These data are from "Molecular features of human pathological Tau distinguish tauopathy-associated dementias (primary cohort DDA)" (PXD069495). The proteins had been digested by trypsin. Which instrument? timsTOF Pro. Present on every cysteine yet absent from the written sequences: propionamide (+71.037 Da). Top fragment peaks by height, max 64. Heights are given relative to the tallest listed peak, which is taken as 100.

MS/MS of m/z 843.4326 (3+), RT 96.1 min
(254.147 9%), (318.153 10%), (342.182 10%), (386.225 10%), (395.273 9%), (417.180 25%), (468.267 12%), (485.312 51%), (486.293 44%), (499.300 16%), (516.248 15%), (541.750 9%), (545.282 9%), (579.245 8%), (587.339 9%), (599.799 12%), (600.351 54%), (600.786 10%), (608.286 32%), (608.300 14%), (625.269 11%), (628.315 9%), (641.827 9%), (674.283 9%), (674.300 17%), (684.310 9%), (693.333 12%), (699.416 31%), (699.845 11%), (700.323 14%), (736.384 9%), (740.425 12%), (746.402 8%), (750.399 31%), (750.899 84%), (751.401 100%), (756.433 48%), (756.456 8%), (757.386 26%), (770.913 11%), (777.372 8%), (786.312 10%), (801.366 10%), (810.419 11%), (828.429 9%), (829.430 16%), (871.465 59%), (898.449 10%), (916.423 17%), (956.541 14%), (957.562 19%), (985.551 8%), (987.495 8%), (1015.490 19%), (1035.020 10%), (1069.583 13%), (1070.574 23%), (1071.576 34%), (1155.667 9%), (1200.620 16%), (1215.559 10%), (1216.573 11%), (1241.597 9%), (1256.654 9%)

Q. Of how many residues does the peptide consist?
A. It contains 23 residues.

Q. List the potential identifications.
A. CLEVLQASDNAIESLDGVTNLPR
Match confidence: 99%
Other candidates: none close

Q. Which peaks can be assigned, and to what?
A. 417.180 is b3 | 499.300 is y4 | 516.248 is b4 | 600.351 is y5 | 699.416 is y6 | 756.433 is y7 | 757.386 is b6 | 810.419 is b7-18 | 828.429 is b7 | 871.465 is y8 | 1071.576 is y10 | 1200.620 is y11 | 1215.559 is b11